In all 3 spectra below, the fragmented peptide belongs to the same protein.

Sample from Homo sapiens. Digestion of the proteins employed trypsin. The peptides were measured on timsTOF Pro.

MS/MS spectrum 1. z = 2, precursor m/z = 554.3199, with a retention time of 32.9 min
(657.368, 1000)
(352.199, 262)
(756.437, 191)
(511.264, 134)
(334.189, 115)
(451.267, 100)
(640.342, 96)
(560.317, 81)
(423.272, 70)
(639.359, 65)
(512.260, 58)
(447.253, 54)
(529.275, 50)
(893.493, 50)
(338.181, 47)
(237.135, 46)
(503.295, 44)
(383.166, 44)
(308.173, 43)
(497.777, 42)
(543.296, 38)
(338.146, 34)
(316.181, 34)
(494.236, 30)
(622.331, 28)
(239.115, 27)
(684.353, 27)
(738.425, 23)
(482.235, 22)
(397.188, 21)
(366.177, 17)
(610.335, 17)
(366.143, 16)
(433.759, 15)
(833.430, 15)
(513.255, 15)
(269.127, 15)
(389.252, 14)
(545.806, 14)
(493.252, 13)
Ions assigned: 389.252: y3 +NKK, 503.295: y5 +GG, 560.317: y6 +G, 657.368: y7 +P, 756.437: y8 +V, 893.493: y9 +H, 447.253: y9^2+, 497.777: y10^2+ +T, 352.199: b3 +ITH, 451.267: b4 +V, 833.430: b9, 640.342: y7-NH3, 334.189: b3-H2O, 423.272: a4, 545.806: precursor-NH3^2+, 237.135: internal-HV, 239.115: internal-TH, 269.127: internal-PGGG, 338.181: internal-THV, 383.166: internal-PGGGN, 511.264: internal-PGGGNK
Leading candidate: ITHVPGGGNKK - 99%

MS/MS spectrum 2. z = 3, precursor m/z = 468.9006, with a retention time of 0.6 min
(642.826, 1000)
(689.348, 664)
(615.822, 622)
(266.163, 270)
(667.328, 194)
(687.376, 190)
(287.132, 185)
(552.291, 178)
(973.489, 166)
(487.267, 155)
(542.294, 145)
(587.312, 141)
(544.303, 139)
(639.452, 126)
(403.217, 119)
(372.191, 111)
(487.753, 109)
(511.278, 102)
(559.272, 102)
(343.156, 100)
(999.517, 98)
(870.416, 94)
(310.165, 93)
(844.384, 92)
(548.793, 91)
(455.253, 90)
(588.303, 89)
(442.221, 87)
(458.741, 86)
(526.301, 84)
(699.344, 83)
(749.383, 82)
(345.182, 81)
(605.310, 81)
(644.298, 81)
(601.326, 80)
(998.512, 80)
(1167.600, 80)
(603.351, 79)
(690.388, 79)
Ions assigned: 287.132: y4, 552.291: y6 +HK, 689.348: y7 +H, 345.182: y7^2+, 458.741: y9^2+ +NI, 973.489: y10 +G, 587.312: y12^2+ +SL, 615.822: y13^2+ +G, 372.191: internal-SLGN
Leading candidate: C(pam)GSLGNIHHKPGGG - 99%

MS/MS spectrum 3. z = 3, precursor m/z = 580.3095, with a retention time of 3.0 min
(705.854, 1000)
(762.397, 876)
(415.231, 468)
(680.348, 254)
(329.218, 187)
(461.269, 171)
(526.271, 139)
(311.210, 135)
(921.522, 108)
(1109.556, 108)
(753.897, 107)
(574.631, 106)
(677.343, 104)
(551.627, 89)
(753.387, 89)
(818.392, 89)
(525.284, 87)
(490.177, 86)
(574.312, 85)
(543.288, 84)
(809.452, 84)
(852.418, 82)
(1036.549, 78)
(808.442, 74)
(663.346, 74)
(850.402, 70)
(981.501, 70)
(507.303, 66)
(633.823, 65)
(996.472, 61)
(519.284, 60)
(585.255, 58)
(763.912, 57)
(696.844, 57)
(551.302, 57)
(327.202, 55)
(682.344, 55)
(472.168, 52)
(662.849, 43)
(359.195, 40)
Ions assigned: 415.231: y5, 543.288: y6 +Q, 680.348: y7 +H, 808.442: y8 +K, 921.522: y9 +L, 461.269: y9^2+, 1036.549: y10 +N(deam), 633.823: y12^2+ +TE, 677.343: y13^2+ +S, 705.854: y14^2+ +G, 762.397: y15^2+ +I, 329.218: b3 +SKI, 574.312: b6 +GST, 818.392: b8 +EN(deam), 662.849: b12^2+, 526.271: y6-NH3, 696.844: y14-H2O^2+, 753.387: y15-H2O^2+, 311.210: b3-H2O, 574.631: precursor-NH3^3+, 359.195: internal-IGST, 507.303: internal-LKHQ
Leading candidate: SKIGSTEN(deam)LKHQPGGGK - 99%

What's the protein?
Microtubule-associated protein tau (MAPT, P10636).

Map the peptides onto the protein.
SKIGSTENLKHQPGGGK (575-591), CGSLGNIHHKPGGG (639-652), ITHVPGGGNKK (677-687).

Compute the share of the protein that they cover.
Coverage by residue: 42 of 758 (6%).